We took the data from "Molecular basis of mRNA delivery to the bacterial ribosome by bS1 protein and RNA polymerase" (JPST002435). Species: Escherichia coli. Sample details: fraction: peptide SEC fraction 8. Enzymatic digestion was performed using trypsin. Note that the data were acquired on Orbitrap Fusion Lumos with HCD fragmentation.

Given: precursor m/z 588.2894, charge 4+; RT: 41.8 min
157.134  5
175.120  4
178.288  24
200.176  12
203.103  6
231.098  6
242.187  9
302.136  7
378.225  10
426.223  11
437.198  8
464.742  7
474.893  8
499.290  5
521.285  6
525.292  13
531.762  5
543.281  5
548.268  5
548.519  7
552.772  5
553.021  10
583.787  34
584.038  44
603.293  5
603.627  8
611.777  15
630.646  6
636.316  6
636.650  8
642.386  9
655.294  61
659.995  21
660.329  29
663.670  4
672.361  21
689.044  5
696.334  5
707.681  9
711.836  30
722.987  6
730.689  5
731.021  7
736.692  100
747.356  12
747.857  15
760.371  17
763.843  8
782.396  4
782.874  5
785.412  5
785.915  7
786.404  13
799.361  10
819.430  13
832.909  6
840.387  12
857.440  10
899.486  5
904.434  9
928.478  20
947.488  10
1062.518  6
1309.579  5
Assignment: AASE[+14.0157]AVKDAALSC[+57.0215]DQFFVNHR
Reliability: 0.80
Other possibilities: anything else (prob. 0.20)
Assignments: 175.12 [y1 +R], 426.22 [y3 +NH], 525.29 [y4 +V], 672.36 [y5 +F], 819.43 [y6 +F], 947.49 [y7 +Q], 1062.52 [y8 +D], 531.76 [y8++], 611.78 [y9++ +C[+57.0215]], 1309.58 [y10 +S], 655.29 [y10++], 437.20 [y10+++], 711.84 [y11++ +L], 474.89 [y11+++], 747.36 [y12++ +A], 782.87 [y13++ +A], 840.39 [y14++ +D], 904.43 [y15++ +K], 603.29 [y15+++], 636.32 [y16+++ +V], 660.00 [y17+++ +A], 707.68 [y18+++ +E[+14.0157]], 736.69 [y19+++ +S], 552.77 [y19++++], 760.37 [y20+++ +A], 543.28 [b6], 786.40 [b8 +KD], 857.44 [b9 +A], 928.48 [b10 +A], 464.74 [b10++], 521.29 [b11++ +L], 583.79 [precursor-H2O++++], 584.04 [precursor-NH3++++], 203.10 [int SE[+14.0157]-CO], 231.10 [int SE[+14.0157]], 302.14 [int ASE[+14.0157]], 553.02 [y19++++ iso1], 603.63 [y15+++ iso1], 636.65 [y16+++ iso1], 660.33 [y17+++ iso1], 747.86 [y12++ iso1]